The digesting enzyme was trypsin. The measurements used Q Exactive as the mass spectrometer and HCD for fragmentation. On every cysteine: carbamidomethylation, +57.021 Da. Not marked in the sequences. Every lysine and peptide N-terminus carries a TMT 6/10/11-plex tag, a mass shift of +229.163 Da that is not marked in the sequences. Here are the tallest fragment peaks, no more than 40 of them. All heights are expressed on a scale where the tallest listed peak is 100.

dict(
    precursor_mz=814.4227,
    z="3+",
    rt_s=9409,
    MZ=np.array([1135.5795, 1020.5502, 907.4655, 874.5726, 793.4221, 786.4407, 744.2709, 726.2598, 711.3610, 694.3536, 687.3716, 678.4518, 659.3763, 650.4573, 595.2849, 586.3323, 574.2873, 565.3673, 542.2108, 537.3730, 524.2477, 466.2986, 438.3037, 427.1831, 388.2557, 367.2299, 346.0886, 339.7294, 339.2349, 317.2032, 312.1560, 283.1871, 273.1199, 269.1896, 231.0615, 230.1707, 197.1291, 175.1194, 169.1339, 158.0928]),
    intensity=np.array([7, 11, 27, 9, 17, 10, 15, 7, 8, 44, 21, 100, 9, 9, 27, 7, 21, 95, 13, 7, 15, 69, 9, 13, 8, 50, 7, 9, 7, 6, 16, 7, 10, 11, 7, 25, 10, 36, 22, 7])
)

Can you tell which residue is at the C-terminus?
Arginine (R).

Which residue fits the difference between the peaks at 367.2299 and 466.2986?
Observed difference: 99.0687. Matching residue: valine (V). Residue mass: 99.0684.

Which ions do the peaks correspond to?
y(1) (175.1194), y(4) (524.2477), y(5) (595.2849), y(6) (694.3536), y(7) (793.4221), y(8) (907.4655), y(9) (1020.5502), y(10) (1135.5795), b(1) (367.2299), b(2) (466.2986), b(3) (565.3673), b(3)²⁺ (283.1871), b(4) (678.4518), b(4)²⁺ (339.7294), b(5)²⁺ (388.2557), b(6) (874.5726), b(11)²⁺ (711.3610), y(1)-NH3 (158.0928), y(2)-NH3 (273.1199), a(1) (339.2349), a(2) (438.3037), a(3) (537.3730), a(4) (650.4573), internal PV-CO (169.1339), internal PV (197.1291), internal DD (231.0615), internal PVD (312.1560), internal DDD (346.0886), internal PVDD (427.1831), internal PVDDD (542.2108), intact tag (230.1707)

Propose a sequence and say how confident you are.
HVVLPVDDDSDLNVVASFDR - 0.99

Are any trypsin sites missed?
No site was missed.

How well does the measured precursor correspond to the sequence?
m/z (calc) = 814.4218; error = +1.0 ppm.

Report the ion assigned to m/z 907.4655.
m/z 907.4655 = y(8); the last 8 residues (NVVASFDR), charge 1+.